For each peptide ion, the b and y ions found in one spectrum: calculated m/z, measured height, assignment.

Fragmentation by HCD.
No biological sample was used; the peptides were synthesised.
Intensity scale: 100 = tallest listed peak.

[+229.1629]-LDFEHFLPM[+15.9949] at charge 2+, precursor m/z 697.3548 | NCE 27
166.053 5 y1
263.106 100 y2
376.190 8 y3
436.229 20 b5++
458.281 3 b2
509.763 27 b6++
566.305 19 b7++
614.832 2 b8++
734.392 9 b4
871.451 14 b5
1018.520 28 b6
1131.604 61 b7

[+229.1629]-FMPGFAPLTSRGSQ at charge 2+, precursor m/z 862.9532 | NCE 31
147.076 5 y1
234.108 3 y2
291.130 1 y3
377.239 74 b1
447.231 1 y4
508.279 100 b2
534.263 4 y5
605.332 2 b3
609.317 4 y12++
635.311 3 y6
662.353 4 b4
674.838 7 y13++
717.892 15 b11++
746.403 2 b12++
748.395 1 y7
789.919 10 b13++
809.422 13 b5
845.448 27 y8
880.459 29 b6
916.485 12 y9
1063.553 4 y10
1090.596 6 b8
1120.575 7 y11
1191.643 3 b9
1217.627 86 y12
1348.668 21 y13

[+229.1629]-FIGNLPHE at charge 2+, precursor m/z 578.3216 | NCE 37
285.119 28 y2
377.239 10 b1
382.172 33 y3
490.323 11 b2
504.795 4 b7++
547.344 13 b3
661.387 100 b4
774.471 53 b5